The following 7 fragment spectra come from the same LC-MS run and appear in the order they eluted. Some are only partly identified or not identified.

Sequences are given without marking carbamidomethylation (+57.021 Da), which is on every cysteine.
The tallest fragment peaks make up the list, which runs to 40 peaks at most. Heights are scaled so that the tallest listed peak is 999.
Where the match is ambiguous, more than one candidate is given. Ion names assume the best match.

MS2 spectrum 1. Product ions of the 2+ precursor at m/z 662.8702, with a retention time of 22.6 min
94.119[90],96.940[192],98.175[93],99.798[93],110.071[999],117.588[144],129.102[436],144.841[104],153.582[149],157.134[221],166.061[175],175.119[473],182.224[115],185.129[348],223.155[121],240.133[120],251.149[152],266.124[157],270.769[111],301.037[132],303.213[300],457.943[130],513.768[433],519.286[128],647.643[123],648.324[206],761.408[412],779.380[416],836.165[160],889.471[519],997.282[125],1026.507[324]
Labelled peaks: 110.071 [H immonium], 889.471 [y7], 175.119 [y1], 513.768 [y8++], 761.408 [y6], 185.129 [b2], 303.213 [y2], 157.134 [a2], 648.324 [y5], 266.124 [internal HQ], 251.149 [internal IH], 519.286 [y4], 223.155 [internal IH-CO]
Putative peptide: ALIHQLESEKR picked at isotope +1
Match probability: 99%
Monoisotopic mass: 1322.7306 Da
Protein match: Alpha,alpha-trehalose-phosphate synthase (UDP-forming) (NITMOv2_2494, A0A0K2GE99)
Organism: Nitrospira moscoviensis
Neutral mass: 1323.726 Da (M+1 peak)

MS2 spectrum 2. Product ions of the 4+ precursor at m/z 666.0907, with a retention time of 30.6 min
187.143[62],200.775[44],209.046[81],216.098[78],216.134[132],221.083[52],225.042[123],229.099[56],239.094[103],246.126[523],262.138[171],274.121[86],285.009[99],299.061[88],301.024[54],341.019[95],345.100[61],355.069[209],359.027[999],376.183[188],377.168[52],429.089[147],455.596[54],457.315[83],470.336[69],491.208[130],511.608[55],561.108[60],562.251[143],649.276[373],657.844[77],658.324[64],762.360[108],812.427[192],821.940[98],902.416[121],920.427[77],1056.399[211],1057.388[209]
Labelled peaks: 649.276 [y6], 376.183 [y3], 262.138 [y2], 562.251 [y5], 491.208 [y4], 902.416 [y9-H2O], 762.360 [y7], 821.940 [b14++], 457.315 [b4], 920.427 [y9], 657.844 [b11++]
Putative peptide: KLSKPCQNKTEISQVGTISAN(deam)NDK
Match probability: 55%
Other candidates: KLSKPCQNKTEISQVGTISANN(deam)DK (prob. 35%)
The peaks do not settle the modification site.
Protein match: Chaperonin GroEL (groEL, A0A0K2G9S5)
Organism: Nitrospira moscoviensis
Neutral mass: 2660.334 Da

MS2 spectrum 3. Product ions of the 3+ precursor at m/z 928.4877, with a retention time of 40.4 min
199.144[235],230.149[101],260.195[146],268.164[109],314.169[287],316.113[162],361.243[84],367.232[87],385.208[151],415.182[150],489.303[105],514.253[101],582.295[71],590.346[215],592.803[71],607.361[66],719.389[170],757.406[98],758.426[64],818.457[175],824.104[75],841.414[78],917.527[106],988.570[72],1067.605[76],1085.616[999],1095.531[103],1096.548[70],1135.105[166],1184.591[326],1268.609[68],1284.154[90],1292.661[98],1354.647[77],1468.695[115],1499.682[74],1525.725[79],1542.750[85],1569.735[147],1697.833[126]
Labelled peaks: 1085.616 [y11], 314.169 [b3], 199.144 [b2], 590.346 [y6], 818.457 [y8], 719.389 [y7], 1135.105 [y24++], 316.113 [internal DAE], 385.208 [b4], 415.182 [internal VDAE], 1569.735 [b17], 260.195 [y2], 1697.833 [b18], 1468.695 [b16], 268.164 [internal PAV], 917.527 [y9], 489.303 [y5], 1095.531 [b11], 514.253 [b5], 230.149 [internal TK], 1292.661 [y27++], 1284.154 [y27-NH3++], 367.232 [internal PAVV], 361.243 [y3], 1354.647 [b14], 1067.605 [y11-H2O], 988.570 [y10], 582.295 [internal PGVRGD], 607.361 [y12++], 758.426 [y16++]
Putative peptide: VVDAEPGVRGDTASGGTKPAVVETGATIK picked at isotope +1
Match probability: 99%
Monoisotopic mass: 2781.4509 Da
Protein match: Elongation factor P (efp, A0A0K2GC09)
Organism: Nitrospira moscoviensis
Neutral mass: 2782.441 Da (M+1 peak)

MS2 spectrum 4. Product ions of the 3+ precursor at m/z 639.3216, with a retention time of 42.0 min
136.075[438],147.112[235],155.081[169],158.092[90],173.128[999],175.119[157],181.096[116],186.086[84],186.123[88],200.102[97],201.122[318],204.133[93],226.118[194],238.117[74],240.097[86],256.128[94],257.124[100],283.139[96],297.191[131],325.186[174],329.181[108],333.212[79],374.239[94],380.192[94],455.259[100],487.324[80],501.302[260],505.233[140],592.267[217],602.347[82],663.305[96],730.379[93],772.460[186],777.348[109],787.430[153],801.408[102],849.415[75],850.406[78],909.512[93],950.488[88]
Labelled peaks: 173.128 [a2], 136.075 [Y immonium], 201.122 [b2], 501.302 [y5], 147.112 [y1], 772.460 [y8], 329.181 [b3], 455.259 [y9++], 200.102 [internal QA], 256.128 [internal PAS], 909.512 [y9], 602.347 [y6], 333.212 [y3], 238.117 [internal PAS-H2O]
Putative peptide: SIQAAYNEEHGITPASVK picked at isotope +1
Match probability: 90%
Monoisotopic mass: 1913.9483 Da
Protein match: UvrABC system protein B (uvrB, A0A0K2GG86)
Organism: Nitrospira moscoviensis
Neutral mass: 1914.943 Da (M+1 peak)

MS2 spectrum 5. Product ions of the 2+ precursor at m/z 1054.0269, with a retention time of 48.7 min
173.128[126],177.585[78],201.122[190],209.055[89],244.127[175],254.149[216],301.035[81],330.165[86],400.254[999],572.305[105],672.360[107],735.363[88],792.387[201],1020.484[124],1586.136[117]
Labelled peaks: 400.254 [y3], 254.149 [internal PK(fo)], 792.387 [y7], 201.122 [b2], 244.127 [internal DK], 173.128 [a2], 1020.484 [y9], 672.360 [b6], 572.305 [y5], 735.363 [y6], 330.165 [internal TID]
Putative peptide: VTIDKDNSTIVEGYGDPK(fo)K
Match probability: 40%
Other candidates: anything else (prob. 60%)
Neutral mass: 2106.039 Da

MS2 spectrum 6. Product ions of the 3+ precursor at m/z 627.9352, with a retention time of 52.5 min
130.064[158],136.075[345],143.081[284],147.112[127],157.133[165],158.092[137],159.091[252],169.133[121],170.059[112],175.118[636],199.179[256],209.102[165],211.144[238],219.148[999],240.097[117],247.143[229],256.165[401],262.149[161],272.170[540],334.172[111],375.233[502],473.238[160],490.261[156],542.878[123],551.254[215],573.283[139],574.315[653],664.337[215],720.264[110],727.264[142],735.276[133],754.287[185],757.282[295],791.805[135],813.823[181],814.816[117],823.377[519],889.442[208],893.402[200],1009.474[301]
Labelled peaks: 175.118 [y1], 375.233 [y3], 256.165 [b3], 136.075 [Y immonium], 757.282 [y13++], 143.081 [b2], 813.823 [y14++], 262.149 [y2], 473.238 [y4-NH3], 490.261 [y4], 158.092 [y1-NH3], 542.878 [y14+++]
Putative peptide: AALIGSCTNSSYEDISR + a calcium ion in place of two protons (+37.947 Da) (site open)
Match probability: 40%
Other candidates: anything else (prob. 60%)
Neutral mass: 1880.784 Da

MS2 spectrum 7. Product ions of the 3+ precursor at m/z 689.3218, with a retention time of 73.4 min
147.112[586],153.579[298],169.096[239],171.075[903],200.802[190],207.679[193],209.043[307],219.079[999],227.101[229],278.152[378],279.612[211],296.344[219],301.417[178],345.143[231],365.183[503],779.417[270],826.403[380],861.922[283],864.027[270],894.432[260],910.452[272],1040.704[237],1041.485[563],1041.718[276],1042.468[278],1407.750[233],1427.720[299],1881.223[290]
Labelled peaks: 219.079 [a2], 147.112 [y1], 365.183 [y3], 826.403 [y14++], 278.152 [y2], 861.922 [y15++], 910.452 [y16++], 779.417 [y7], 894.432 [y8], 169.096 [internal PA]
Putative peptide: DMPAEERETLN(deam)GMLLSMK
Match probability: 90%
Monoisotopic mass: 2064.9530 Da
Protein match: Uncharacterized protein (NITMOv2_4428, A0A0K2GIL4)
Organism: Nitrospira moscoviensis
Neutral mass: 2064.944 Da

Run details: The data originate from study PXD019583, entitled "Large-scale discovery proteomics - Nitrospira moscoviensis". In terms of species, the sample is from Nitrospira moscoviensis. Sample details: run type: fraction series; strain: M-1; genome: NZ_CP011801.1; material: cells; medium: NOB mineral salts medium with nitrite; setting: membrane bioreactor, steady state; extract: soluble protein fraction, high pH reversed-phase fractionated; fraction: high pH fraction 3. enzyme=trypsin. Acquisition was done on Q Exactive.